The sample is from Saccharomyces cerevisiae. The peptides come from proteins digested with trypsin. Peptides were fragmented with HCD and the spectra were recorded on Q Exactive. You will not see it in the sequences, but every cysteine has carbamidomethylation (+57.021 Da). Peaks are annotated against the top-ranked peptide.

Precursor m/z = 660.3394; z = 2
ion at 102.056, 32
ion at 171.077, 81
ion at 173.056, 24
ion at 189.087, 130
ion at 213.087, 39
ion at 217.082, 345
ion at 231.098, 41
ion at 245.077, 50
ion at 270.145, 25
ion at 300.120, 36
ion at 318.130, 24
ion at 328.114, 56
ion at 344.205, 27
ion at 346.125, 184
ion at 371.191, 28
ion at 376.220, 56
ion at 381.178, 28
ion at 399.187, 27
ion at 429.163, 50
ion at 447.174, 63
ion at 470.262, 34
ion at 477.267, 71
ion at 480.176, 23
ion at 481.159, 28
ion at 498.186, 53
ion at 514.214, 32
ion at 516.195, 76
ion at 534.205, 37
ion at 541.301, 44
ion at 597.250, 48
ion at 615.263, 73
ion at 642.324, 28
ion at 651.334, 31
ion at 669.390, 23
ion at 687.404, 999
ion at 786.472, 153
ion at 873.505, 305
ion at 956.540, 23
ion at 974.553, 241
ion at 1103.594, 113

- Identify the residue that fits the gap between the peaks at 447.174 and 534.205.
  The two peaks differ by 87.031; this matches serine (S), residue mass 87.032.

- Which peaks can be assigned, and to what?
  102.056 → imm E
189.087 → a2+
213.087 → int(ET-H2O)
217.082 → b2+
231.098 → int(ET)
245.077 → int(DE)
318.130 → a3+
328.114 → b3-H2O+
344.205 → y7++
346.125 → b3+
376.220 → y4+
429.163 → b4-H2O+
447.174 → b4+
470.262 → int(PLTSA)
477.267 → y5+
516.195 → b5-H2O+
534.205 → b5+
541.301 → int(PLTSAA)
615.263 → b6-H2O+
651.334 → p-H2O++
669.390 → y7-H2O+
687.404 → y7+
786.472 → y8+
873.505 → y9+
956.540 → y10-H2O+
974.553 → y10+
1103.594 → y11+

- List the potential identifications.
  TDETSVPLTSAAK - almost certain, 99%

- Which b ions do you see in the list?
  b2, b3, b4 and b5.

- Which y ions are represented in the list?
  y4, y5, y7, y8, y9, y10 and y11.

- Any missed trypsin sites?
  It has none.

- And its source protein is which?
  Nucleolar protein 12 (NOP12, Q08208), residues 122 to 134.